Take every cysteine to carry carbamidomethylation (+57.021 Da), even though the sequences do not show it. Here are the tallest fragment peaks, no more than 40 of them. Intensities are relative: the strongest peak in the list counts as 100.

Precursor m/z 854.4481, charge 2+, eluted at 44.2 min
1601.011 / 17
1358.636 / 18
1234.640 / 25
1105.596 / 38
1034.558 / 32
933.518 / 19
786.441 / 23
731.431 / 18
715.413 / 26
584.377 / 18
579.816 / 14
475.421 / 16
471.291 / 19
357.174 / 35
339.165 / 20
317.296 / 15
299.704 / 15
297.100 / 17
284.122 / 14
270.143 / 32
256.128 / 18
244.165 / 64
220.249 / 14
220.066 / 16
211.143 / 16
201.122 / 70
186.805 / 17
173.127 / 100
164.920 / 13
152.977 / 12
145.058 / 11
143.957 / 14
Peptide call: SLSSVEATFAMLNLPK (99%)
Modifications: none
Molecular formula: C76H126N18O24S
Explained intensity: 65%
Backbone bonds with an ion: 10 of 15
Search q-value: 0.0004
Order taken from the database: S1-L2, S3-V5, N13-L14, P15-K16
Peak identities: 244.17 (y2+ +PK); 471.29 (y4+ +NL); 584.38 (y5+ +L); 715.41 (y6+ +M); 786.44 (y7+ +A); 933.52 (y8+ +F); 1034.56 (y9+ +T); 1105.60 (y10+ +A); 1234.64 (y11+ +E); 201.12 (b2+ +SL); 270.14 (b3-H2O+); 357.17 (b4-H2O+); 173.13 (a2+); 211.14 (internal-LP)

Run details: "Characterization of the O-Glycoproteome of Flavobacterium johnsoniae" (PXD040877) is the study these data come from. The specimen is from Flavobacterium johnsoniae UW101. Sample details: strain: UW101; material: soluble fraction; extract: SDS-PAGE gel bands, trypsin digest. The peptides come from proteins digested with trypsin. Instrument = Orbitrap Fusion Lumos.